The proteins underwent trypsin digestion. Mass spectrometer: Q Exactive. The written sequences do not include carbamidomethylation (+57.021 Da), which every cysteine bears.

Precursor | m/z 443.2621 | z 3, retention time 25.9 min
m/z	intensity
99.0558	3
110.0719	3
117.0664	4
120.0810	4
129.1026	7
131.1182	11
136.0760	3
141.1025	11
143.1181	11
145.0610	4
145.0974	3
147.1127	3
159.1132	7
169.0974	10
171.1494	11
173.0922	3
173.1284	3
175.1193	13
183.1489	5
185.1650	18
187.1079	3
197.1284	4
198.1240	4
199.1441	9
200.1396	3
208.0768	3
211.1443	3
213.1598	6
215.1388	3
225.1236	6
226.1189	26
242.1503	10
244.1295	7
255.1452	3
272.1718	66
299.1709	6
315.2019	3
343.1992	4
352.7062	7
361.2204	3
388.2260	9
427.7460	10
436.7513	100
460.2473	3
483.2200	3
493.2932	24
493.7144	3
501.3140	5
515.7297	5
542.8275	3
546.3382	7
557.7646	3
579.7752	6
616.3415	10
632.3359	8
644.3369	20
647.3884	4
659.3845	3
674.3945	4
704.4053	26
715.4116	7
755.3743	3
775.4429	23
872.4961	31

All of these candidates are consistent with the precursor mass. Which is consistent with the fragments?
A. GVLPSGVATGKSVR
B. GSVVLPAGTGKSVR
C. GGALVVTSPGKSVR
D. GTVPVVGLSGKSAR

GSVVLPAGTGKSVR, listed as B.

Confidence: near certain
Labelled peaks: 117.0664: a2 | 141.1025: internal-PA-CO | 145.0610: b2 | 159.1132: internal-SV-CO | 169.0974: internal-PA | 171.1494: internal-VV-CO | 175.1193: y1 | 183.1489: internal-LP-CO | 185.1650: internal-VL-CO | 187.1079: internal-SV | 199.1441: internal-VV | 211.1443: internal-LP | 213.1598: internal-VL | 226.1189: b3-H2O | 244.1295: b3 | 315.2019: a4 | 343.1992: b4 | 352.7062: y7++ | 361.2204: y3 | 388.2260: y8++ | 427.7460: y9-H2O++ | 436.7513: y9++ | 493.2932: y10++ | 542.8275: y11++ | 546.3382: y5 | 647.3884: y6 | 704.4053: y7 | 775.4429: y8 | 872.4961: y9